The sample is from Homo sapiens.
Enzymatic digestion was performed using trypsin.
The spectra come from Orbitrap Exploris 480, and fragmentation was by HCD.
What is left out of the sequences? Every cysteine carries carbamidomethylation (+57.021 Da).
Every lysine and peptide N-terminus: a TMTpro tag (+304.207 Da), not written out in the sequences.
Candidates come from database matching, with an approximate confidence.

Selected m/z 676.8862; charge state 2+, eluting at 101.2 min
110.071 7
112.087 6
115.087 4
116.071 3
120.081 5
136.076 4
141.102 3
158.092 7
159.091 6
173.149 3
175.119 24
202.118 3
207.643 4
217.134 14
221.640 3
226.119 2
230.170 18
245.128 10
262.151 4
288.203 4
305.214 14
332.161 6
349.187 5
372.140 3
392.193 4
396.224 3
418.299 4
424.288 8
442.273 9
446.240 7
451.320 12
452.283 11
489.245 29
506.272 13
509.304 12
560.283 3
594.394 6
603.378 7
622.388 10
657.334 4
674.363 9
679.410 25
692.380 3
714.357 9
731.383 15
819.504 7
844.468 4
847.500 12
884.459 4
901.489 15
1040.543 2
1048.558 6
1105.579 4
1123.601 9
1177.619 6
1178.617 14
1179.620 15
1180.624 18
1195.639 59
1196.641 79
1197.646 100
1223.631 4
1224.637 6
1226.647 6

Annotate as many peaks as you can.
imm R-NH3 = 112.087; imm F = 120.081; y1-NH3 = 158.092; y1 = 175.119; int GPA = 226.119; y2 = 262.151; tag ion = 305.214; int PFS = 332.161; y3-NH3 = 392.193; a1 = 424.288; b1 = 452.283; y4-NH3 = 489.245; y4 = 506.272; b2 = 509.304; y5-NH3 = 560.283; a3 = 594.394; b3 = 622.388; y6-NH3 = 657.334; y6 = 674.363; b4 = 679.410; y7-NH3 = 714.357; y7 = 731.383; a6 = 819.504; y8 = 844.468; b6 = 847.500; y9-NH3 = 884.459; y9 = 901.489

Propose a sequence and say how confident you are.
FGLGPAPFSR
Probability correct: 99%

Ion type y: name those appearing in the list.
y1, y2, y4, y6, y7, y8 and y9.

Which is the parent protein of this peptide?
Acyl-coenzyme A diphosphatase NUDT19 (NUDT19, A8MXV4), residues 89 to 98.

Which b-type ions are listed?
b1, b2, b3, b4 and b6.